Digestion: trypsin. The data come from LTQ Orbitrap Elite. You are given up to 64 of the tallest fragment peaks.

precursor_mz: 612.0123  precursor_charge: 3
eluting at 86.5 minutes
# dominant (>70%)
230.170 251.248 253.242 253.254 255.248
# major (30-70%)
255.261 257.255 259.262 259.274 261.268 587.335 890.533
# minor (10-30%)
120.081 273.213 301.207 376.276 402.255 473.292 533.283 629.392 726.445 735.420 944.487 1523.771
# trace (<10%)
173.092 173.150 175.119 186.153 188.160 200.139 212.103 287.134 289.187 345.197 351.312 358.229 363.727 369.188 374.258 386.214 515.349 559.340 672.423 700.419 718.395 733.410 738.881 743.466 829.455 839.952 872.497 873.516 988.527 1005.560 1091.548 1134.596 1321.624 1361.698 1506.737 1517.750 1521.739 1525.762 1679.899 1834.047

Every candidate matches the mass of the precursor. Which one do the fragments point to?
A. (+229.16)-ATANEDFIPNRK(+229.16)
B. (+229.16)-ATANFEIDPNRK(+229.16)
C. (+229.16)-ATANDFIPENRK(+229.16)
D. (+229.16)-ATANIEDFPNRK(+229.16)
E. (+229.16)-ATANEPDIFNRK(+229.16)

D, namely (+229.16)-ATANIEDFPNRK(+229.16).

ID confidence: firm
Annotation:
* 230.170 = whole tag
* 890.533 = y5
* 587.335 = b4
* 944.487 = b7
* 376.276 = y1
* 726.445 = y4-NH3
* 120.081 = Imm-F
* 473.292 = b3
* 301.207 = b1
* 402.255 = b2
* 629.392 = y3-NH3
* 273.213 = a1
* 700.419 = b5
* 743.466 = y4
* 672.423 = a5
* 829.455 = b6
* 873.516 = y5-NH3
* 287.134 = int(TAN)
* 559.340 = a4
* 363.727 = y4-NH3++
* 1134.596 = y7
* 374.258 = a2
* 1005.560 = y6
* 515.349 = y2-NH3
* 1091.548 = b8